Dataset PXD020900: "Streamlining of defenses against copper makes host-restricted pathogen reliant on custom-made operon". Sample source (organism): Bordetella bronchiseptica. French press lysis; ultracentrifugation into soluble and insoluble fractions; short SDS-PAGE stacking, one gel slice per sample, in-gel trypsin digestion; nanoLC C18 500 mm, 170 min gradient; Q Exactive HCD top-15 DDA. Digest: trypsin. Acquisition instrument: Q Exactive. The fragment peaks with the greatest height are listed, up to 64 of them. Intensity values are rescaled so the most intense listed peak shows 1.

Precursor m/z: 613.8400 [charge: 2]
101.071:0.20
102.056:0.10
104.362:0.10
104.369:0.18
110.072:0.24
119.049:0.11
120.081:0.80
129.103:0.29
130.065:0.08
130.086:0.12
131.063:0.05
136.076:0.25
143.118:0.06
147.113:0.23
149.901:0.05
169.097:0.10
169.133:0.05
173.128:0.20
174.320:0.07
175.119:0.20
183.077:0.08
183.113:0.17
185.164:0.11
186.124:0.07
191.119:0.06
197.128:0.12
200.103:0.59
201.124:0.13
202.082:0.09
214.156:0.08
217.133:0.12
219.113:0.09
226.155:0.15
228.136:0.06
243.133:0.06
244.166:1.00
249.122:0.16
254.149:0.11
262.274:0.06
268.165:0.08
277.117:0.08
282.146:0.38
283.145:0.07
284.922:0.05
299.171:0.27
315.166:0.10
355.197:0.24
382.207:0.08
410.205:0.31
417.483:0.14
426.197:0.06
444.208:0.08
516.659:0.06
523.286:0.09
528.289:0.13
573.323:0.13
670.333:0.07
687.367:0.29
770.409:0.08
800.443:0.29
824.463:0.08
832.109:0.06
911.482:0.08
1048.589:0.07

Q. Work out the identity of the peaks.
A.
- 101.071: a1
- 102.056: E immonium
- 129.103: y1-H2O
- 130.086: y1-NH3
- 147.113: y1
- 226.155: y2-H2O
- 228.136: b2
- 244.166: y2
- 282.146: b3-NH3
- 299.171: b3
- 315.166: INS internal
- 355.197: y3-H2O
- 410.205: b4-NH3
- 444.208: NSLE internal
- 523.286: b5-NH3
- 573.323: y5
- 670.333: y6-NH3
- 687.367: y6
- 800.443: y7
- 911.482: y8-NH3

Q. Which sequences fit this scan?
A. QVAQINSLEPK - 99%

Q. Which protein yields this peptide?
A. Protein translocase subunit SecA (secA, Q7WFT1), residues 23 to 33.

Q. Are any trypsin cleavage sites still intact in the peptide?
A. The peptide contains none.

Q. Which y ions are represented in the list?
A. y1, y2, y5, y6 and y7.

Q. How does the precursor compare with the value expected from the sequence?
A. Compared with the calculated m/z (613.8406), the error amounts to -1.0 ppm.